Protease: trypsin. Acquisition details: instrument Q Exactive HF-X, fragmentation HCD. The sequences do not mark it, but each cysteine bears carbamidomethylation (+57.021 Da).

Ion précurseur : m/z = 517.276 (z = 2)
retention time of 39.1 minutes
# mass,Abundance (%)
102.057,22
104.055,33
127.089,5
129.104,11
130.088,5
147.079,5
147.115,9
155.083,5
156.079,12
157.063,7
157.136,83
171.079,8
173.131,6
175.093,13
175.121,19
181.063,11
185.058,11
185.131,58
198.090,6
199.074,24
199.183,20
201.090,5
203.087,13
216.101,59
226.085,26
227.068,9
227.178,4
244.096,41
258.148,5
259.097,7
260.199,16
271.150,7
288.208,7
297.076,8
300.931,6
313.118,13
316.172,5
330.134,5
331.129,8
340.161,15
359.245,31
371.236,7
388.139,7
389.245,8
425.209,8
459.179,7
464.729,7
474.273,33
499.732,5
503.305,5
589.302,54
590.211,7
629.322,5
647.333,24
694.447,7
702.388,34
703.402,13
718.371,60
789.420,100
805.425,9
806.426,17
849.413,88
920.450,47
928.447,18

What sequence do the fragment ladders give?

For the precursor at m/z 517.276 in charge state 2+, the neutral mass is 1032.537 Da.

We read the y series from the C-terminus, starting from water plus a proton (19.018):
y1 147.115: +128.097 = K
y2 260.199: +113.084 = L/I
y3 389.245: +129.046 = E
y5 647.333: +258.088 = maybe E + E
y6 718.371: +71.038 = A
y7 849.413: +131.042 = M
y8 920.450: +71.037 = A
MH+ minus the last y ion: 113.09 = L/I

Here is the b series, read from the N-terminus and starting from a proton (1.007):
b2 185.131: +184.124 = possibly A + L/I (order not shown)
b3 316.172: +131.041 = M

Combined: LAMA(258.088 Da)ELK. These steps give only the mass of each gap. Any L could be I.

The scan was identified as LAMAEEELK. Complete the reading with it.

258.088 Da is EE, whose residues add up to 258.085.
Whole peptide: calculated 1032.516 Da, measured 1032.537.

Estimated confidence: 90%
Interpreted peaks: 147.115 is y1 | 260.199 is y2 | 389.245 is y3 | 647.333 is y5 | 718.371 is y6 | 849.413 is y7 | 425.209 is y7²⁺ | 920.450 is y8 | 185.131 is b2 | 316.172 is b3 | 129.104 is y1-H2O | 130.088 is y1-NH3 | 371.236 is y3-H2O | 629.322 is y5-H2O | 157.136 is a2 | 330.134 is internal-AEE | 388.139 is internal-EEE | 459.179 is internal-AEEE | 102.057 is imm(E) | 104.055 is imm(M)